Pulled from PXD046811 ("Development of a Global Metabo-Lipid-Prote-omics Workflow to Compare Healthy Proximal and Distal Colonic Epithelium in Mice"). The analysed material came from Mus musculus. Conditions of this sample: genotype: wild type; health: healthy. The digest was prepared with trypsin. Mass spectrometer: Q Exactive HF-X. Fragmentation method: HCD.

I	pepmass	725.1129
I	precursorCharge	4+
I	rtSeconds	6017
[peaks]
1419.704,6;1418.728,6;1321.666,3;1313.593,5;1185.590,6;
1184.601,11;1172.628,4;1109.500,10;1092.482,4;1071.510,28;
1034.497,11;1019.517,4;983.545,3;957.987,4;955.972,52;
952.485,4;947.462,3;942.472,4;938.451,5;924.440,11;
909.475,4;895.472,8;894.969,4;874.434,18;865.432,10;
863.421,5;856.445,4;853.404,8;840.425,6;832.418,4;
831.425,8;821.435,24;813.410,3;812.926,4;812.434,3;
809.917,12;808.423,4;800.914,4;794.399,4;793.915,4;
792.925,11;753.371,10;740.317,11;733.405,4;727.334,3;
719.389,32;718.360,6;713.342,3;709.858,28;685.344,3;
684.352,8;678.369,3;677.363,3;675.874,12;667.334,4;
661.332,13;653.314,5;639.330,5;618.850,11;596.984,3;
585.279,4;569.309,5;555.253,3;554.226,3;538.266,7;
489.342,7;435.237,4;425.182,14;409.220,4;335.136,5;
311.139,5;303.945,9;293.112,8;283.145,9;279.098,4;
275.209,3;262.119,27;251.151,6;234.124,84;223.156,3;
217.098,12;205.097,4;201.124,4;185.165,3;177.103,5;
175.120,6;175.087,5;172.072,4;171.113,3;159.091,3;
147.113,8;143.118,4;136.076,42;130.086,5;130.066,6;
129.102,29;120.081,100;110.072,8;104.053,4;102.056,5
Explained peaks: 102.056 (immonium E) | 110.072 (immonium H) | 120.081 (immonium F) | 129.102 (y1-H2O+) | 130.086 (y1-NH3+) | 136.076 (immonium Y) | 147.113 (y1+) | 172.072 (b2+) | 275.209 (y2+) | 335.136 (b3+) | 489.342 (y4+) | 555.253 (b9++) | 585.279 (b5+) | 596.984 (y16+++) | 618.850 (y11++) | 675.874 (y12++) | 684.352 (b6+) | 719.389 (y13++) | 733.405 (y6+) | 792.925 (y14++) | 812.434 (y15-H2O++) | 812.926 (y15-NH3++) | 813.410 (b7-H2O+) | 821.435 (y15++) | 831.425 (b7+) | 894.969 (y16++) | 895.472 (y16++ iso1) | 909.475 (y23+++) | 952.485 (y17++) | 983.545 (y8+) | 1092.482 (b9-NH3+) | 1109.500 (b9+) | 1313.593 (b11+)
Matches: {"NGYLHVFYDFGFSNGPVHLEDTLKK": "very strong"}
Modifications: none
Calculated monoisotopic mass: 2896.4184 Da
Matched intensity: 40%
Bonds covered: 17 of 24
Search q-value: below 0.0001
Species: Mus musculus
Observed mass: 2896.422 Da
Another precursor seems to contribute: NFYELSPHIFALSDEAYR/3 at m/z 724.68, with 175.120 (y1+) | 262.119 (b2+) | 409.220 (y3+) | 425.182 (b3+) | 538.266 (y4+) | 554.226 (b4+) | 853.404 (y7+) | 924.440 (y8+) | 1071.510 (y9+) | 1184.601 (y10+)